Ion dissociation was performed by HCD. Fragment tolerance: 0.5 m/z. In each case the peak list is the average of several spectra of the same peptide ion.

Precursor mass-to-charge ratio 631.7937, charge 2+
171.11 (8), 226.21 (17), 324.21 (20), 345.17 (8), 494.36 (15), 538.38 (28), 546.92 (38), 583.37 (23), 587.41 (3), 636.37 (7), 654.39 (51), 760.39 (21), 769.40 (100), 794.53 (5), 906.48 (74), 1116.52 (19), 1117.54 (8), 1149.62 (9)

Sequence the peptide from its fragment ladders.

A neutral mass of 1261.573 Da follows from the precursor at m/z 631.7937 with charge 2+.

In the y series, reading runs from the C-terminus and begins at water plus a proton (19.018):
y? 583.37: +564.35 = residues not identified by this step
y? 654.39: +71.02 = A
y? 769.40: +115.01 = D
y? 906.48: +137.08 = H
y? 1149.62: +243.14 = perhaps D + K/Q, or E + N, or G + W, or R + S (order unknown)
From the last y ion up to MH+: 112.96 = L/I

Reading the b ions from the N-terminus, with a proton (1.007) as the start:
b2 171.11: +170.10 = perhaps A + V, or G + L/I (order unknown)
b4 494.36: +323.25 = perhaps H + W (order unknown)
b? 1116.52: +622.16 = residues not identified by this step
(MH+ - H2O) less the final b ion: 128.05 = K/Q

b 171.11 plus y 1149.62 differs from the neutral mass plus two protons by 57.14 = G
b 171.11 plus y 906.48 differs from the neutral mass plus two protons by 186.00 = W
b 1116.52 plus y 583.37 differs from the neutral mass plus two protons by 436.30 = residues not identified by this step

Result: LGWHDA(436.30 Da)(K/Q), incomplete where a mass is shown. Leu and Ile weigh the same, so both are written L.

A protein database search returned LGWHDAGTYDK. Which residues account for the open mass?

- GTYD: calculated 436.159, observed 436.30
The peptide's calculated mass is 1261.573 Da.

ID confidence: 99%
Annotated peaks: 583.37: y5 | 654.39: y6 | 769.40: y7 | 906.48: y8 | 546.92: y9++ | 1149.62: y10 | 171.11: b2 | 494.36: b4 | 1116.52: b10 | 636.37: y6-H2O | 1117.54: b10 isotope